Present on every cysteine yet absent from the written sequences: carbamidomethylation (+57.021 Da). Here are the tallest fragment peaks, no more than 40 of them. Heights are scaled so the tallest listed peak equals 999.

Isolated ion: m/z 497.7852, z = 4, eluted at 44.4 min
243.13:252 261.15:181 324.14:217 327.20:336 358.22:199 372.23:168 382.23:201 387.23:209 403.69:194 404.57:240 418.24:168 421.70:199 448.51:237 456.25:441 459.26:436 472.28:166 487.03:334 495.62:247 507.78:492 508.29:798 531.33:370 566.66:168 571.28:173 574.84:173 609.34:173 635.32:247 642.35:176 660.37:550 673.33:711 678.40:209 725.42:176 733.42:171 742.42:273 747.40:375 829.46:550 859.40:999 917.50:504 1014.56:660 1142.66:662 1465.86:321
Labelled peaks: {"418.24": "y3", "531.33": "y4", "660.37": "y5", "387.23": "y6++", "917.50": "y8", "459.26": "y8++", "1014.56": "y9", "507.78": "y9++", "1142.66": "y10", "742.42": "y13++", "747.40": "b6", "642.35": "y5-H2O", "733.42": "y13-H2O++", "243.13": "internal EL", "456.25": "internal NVEL"}
Possible identities:
1) YKNVELVKPSGLELKDR (prob. 0.99)
Formula: C89H150N24O27
Calculated mass: 1987.1102 Da
Mass error: +0.7 ppm
Bond coverage: 9 of 16
Protein's organism: Flavobacterium johnsoniae
Precursor neutral mass: 1987.112 Da
Residues the ladder does not order: Y1-V4, E5-L6, S10-G11, K15-R17

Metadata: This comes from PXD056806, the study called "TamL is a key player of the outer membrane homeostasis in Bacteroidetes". The sample derives from Flavobacterium johnsoniae. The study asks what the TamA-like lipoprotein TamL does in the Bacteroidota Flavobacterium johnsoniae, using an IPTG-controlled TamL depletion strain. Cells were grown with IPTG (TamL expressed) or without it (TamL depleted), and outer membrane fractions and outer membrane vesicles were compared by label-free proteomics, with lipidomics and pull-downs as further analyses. Sample details: medium: CYE medium. Cleavage enzyme: trypsin. Data were collected on timsTOF Pro.